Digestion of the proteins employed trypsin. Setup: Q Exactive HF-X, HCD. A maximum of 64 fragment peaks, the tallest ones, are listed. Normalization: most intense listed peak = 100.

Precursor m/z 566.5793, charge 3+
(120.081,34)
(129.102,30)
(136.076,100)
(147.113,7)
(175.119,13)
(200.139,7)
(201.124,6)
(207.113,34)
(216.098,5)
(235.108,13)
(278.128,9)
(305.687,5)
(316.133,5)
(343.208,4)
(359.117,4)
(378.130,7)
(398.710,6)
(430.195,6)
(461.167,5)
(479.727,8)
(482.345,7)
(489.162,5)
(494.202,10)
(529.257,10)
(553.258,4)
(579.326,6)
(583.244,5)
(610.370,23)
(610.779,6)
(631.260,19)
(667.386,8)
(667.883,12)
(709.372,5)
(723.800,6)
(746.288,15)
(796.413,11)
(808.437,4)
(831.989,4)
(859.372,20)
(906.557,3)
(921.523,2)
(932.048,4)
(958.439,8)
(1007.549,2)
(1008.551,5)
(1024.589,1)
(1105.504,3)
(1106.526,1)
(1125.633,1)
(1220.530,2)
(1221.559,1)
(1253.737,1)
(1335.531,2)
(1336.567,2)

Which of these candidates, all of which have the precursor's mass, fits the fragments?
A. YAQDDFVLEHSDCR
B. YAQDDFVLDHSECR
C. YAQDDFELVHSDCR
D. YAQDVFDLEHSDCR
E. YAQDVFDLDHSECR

B - YAQDDFVLDHSECR. Number of matched b and y ions: 12 for A, 15 for B, 9 for C, 8 for D and 11 for E.

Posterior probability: 99%
Peak annotations:
120.081 → Imm-F
136.076 → Imm-Y
175.119 → y1
207.113 → a2
235.108 → b2
278.128 → y2
316.133 → y5^2+
359.117 → QDD internal
378.130 → DDF internal
430.195 → y7^2+
461.167 → b4-NH3
479.727 → y8^2+
494.202 → y4
553.258 → y9^2+
610.779 → y10^2+
631.260 → y5
723.800 → y12-NH3^2+
746.288 → y6
859.372 → y7
958.439 → y8
1105.504 → y9
1220.530 → y10